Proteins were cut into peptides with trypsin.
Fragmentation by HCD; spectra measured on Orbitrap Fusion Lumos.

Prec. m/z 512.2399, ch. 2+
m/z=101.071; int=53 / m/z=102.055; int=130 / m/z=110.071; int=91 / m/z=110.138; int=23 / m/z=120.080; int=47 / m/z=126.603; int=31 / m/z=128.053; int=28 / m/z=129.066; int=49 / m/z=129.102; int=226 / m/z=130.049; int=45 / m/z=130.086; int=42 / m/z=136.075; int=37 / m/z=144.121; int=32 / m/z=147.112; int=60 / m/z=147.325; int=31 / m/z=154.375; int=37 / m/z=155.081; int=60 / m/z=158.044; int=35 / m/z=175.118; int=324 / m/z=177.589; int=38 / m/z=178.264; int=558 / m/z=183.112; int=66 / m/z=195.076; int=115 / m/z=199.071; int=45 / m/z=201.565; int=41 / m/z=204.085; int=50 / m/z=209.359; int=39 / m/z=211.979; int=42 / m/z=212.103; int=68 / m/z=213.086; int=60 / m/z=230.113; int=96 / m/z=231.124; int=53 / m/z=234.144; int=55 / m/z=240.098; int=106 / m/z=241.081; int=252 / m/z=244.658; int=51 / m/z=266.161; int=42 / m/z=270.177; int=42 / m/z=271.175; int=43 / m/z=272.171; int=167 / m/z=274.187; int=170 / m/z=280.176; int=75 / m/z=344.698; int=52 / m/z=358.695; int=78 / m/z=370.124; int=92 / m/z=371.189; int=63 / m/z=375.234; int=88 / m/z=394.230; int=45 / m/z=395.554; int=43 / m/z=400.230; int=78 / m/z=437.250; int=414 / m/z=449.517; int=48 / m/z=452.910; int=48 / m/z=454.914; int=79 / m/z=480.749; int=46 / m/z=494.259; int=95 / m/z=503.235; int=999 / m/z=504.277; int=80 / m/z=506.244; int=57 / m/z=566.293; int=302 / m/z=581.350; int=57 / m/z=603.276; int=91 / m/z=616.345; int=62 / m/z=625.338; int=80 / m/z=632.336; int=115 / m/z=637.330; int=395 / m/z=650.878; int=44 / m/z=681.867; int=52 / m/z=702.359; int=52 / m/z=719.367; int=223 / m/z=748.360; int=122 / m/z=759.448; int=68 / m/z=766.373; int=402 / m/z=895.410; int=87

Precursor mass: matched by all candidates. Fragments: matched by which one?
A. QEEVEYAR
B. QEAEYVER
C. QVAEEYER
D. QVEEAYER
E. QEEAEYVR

Result: E, QEEAEYVR. Matched ions (b and y): 4 for A, 4 for B, 2 for C, 2 for D and 7 for E.

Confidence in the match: 0.99
Fragment annotation: 175.118: y1, 274.187: y2, 437.250: y3, 566.293: y4, 637.330: y5, 766.373: y6, 895.410: y7, 748.360: y6-H2O, 240.098: b2-H2O, 241.081: b2-NH3, 370.124: b3-NH3, 101.071: a1, 230.113: a2, 503.235: prec-H2O++, 102.055: imm(E), 136.075: imm(Y)